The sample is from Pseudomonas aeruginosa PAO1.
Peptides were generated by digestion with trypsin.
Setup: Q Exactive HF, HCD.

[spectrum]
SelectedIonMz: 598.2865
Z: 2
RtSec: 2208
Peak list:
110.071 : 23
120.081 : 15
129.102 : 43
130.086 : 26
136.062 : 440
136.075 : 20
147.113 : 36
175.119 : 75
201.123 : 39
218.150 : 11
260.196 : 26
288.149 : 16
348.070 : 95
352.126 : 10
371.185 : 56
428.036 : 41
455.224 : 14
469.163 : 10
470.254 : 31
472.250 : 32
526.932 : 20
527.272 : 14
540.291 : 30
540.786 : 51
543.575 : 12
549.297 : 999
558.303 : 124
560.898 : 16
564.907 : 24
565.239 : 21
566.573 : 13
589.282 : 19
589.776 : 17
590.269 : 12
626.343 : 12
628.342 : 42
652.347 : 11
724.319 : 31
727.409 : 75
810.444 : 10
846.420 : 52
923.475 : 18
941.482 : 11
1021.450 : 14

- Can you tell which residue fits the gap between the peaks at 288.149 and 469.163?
  Gap: 181.014 | Match: threonine (T) with phosphorylation | Residue mass: 181.014

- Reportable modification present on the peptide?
  Yes, the peptide carries phosphorylation on T3.

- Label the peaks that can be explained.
  175.119 -> y1, 288.149 -> b2, 371.185 -> b3-H3PO4, 455.224 -> y4-NH3, 469.163 -> b3, 470.254 -> b4-H3PO4, 472.250 -> y4, 527.272 -> b5-H3PO4, 549.297 -> parent-H3PO4^2, 589.282 -> parent-H2O^2, 589.776 -> parent-NH3^2, 626.343 -> b6-H3PO4, 628.342 -> y6, 724.319 -> b6, 727.409 -> y7, 810.444 -> y8-H3PO4, 923.475 -> b9-H3PO4, 941.482 -> y9-H3PO4, 1021.450 -> b9

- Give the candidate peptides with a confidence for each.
  1. RMT(+79.97)VGVPAER (confidence 99%)

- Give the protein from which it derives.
  Trigger factor (tig, Q9I2U2), residues 14 to 23.